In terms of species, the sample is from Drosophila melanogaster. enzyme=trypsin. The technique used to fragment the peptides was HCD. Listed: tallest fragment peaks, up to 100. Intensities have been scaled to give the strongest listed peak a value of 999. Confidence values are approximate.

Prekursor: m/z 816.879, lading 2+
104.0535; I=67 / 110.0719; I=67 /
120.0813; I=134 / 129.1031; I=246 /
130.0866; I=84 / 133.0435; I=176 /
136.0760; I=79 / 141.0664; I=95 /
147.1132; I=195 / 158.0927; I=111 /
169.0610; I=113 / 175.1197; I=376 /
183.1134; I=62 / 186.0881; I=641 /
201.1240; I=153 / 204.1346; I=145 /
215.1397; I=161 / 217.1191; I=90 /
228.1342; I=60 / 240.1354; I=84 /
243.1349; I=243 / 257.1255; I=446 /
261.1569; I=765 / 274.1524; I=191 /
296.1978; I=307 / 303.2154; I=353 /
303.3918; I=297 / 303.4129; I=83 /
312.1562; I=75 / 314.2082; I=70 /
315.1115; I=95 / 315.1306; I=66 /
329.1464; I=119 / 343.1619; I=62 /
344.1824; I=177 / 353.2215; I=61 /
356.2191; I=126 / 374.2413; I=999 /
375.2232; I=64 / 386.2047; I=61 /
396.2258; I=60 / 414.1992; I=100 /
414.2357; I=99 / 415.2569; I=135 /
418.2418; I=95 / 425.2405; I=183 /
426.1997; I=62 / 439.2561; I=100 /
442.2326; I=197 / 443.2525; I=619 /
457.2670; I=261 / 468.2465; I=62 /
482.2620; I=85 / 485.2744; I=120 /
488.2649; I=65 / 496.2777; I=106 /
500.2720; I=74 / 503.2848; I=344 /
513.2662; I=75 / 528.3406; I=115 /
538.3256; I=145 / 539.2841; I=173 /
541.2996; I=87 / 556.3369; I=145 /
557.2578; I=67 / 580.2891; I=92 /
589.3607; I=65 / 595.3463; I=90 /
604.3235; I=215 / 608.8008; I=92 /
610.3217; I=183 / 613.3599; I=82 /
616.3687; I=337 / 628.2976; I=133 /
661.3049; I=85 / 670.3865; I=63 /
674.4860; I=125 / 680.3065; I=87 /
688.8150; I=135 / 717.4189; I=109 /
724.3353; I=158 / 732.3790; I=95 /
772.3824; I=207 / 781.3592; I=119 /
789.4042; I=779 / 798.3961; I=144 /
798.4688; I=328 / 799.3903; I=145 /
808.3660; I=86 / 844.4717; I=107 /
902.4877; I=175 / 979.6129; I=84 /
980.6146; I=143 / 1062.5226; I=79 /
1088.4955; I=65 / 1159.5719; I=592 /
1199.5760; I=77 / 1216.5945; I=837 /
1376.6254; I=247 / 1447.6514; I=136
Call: ANAC[Carbamidomethyl]GPC[Carbamidomethyl]IGQWDRK - very strong, 99%
Modifications: carbamidomethylation on C4 and carbamidomethylation on C7
Chemical formula: C67H105N23O21S2
Share of listed intensity explained: 38%
Cleavages seen: 13 of 13
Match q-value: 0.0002
Neutral mass: 1631.743 Da
Specificity: one end was not made by the enzyme
Fragment annotation:
m/z 147.1132: y1
m/z 303.2154: y2
m/z 418.2418: y3
m/z 604.3235: y4
m/z 732.3790: y5
m/z 789.4042: y6
m/z 902.4877: y7
m/z 1062.5226: y8
m/z 1159.5719: y9
m/z 580.2891: y9++
m/z 1216.5945: y10
m/z 608.8008: y10++
m/z 1376.6254: y11
m/z 688.8150: y11++
m/z 1447.6514: y12
m/z 724.3353: y12++
m/z 781.3592: y13++
m/z 186.0881: b2
m/z 257.1255: b3
m/z 129.1031: y1-H2O
m/z 130.0866: y1-NH3
m/z 772.3824: y6-NH3
m/z 1199.5760: y10-NH3
m/z 680.3065: y11-NH3++
m/z 169.0610: b2-NH3
m/z 158.0927: a2
m/z 808.3660: precursor-NH3++
m/z 315.1115: C[Carbamidomethyl]GP internal
m/z 133.0435: immonium C(cam)